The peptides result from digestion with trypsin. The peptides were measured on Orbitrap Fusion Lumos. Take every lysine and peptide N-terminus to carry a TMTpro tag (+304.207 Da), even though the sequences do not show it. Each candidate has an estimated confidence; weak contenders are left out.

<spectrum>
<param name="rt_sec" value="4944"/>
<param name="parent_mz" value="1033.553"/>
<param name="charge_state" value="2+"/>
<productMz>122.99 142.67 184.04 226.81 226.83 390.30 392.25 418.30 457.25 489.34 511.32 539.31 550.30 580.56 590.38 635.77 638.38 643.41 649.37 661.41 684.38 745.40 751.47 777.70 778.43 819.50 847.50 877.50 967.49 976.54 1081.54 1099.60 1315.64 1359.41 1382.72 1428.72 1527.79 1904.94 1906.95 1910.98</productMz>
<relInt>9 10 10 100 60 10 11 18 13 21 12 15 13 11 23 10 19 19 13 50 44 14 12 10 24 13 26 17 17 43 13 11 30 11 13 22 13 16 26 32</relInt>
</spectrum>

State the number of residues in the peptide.
The peptide has 16 residues.

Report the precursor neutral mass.
The m/z less the proton mass (1.00728), all multiplied by 2, is 2065.091 Da.

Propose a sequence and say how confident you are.
SFVLSFNPADVQPNAR - very strong, 99%

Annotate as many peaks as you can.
{"y4": 457.25, "y6": 684.38, "y9": 967.49, "y10": 1081.54, "y12": 1315.64, "y13": 1428.72, "y14": 1527.79, "b1": 392.25, "b2": 539.31, "b3": 638.38, "b4": 751.47, "b7": 1099.60, "b10": 1382.72, "a2": 511.32}

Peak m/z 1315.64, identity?
The signal at m/z 1315.64 is annotated y12: the last 12 residues (SFNPADVQPNAR), charge 1+.

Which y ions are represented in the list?
y4, y6, y9, y10, y12, y13 and y14.

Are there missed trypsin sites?
The peptide contains none.

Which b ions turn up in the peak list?
b1, b2, b3, b4, b7 and b10.